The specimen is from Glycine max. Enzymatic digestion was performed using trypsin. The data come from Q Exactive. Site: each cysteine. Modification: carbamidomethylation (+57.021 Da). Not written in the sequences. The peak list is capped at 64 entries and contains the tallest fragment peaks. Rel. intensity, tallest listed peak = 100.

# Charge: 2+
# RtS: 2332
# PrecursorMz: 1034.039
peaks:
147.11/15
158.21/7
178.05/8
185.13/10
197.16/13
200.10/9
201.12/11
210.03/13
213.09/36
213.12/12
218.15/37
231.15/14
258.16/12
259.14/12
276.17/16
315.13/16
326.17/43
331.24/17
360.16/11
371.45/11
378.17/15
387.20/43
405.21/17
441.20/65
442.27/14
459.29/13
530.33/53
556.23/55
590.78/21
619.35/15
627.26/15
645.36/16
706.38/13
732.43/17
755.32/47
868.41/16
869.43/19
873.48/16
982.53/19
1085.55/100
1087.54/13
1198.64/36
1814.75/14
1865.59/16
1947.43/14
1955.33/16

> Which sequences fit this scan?
1. KFETLSYLPDLDDAQLAK: 99%

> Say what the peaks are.
147.11 is y1; 185.13 is LA internal; 200.10 is AQ internal; 201.12 is y2-NH3; 213.09 is PD internal; 218.15 is y2; 258.16 is b2-H2O; 259.14 is b2-NH3; 276.17 is b2; 315.13 is DAQ internal; 326.17 is LPD internal; 331.24 is y3; 360.16 is FET-H2O internal; 378.17 is FET internal; 387.20 is b3-H2O; 405.21 is b3; 441.20 is PDLD internal; 442.27 is y4-NH3; 459.29 is y4; 530.33 is y5; 556.23 is PDLDD internal; 619.35 is b5; 627.26 is PDLDDA internal; 645.36 is y6; 706.38 is b6; 873.48 is y8; 982.53 is b8; 1085.55 is y10; 1198.64 is y11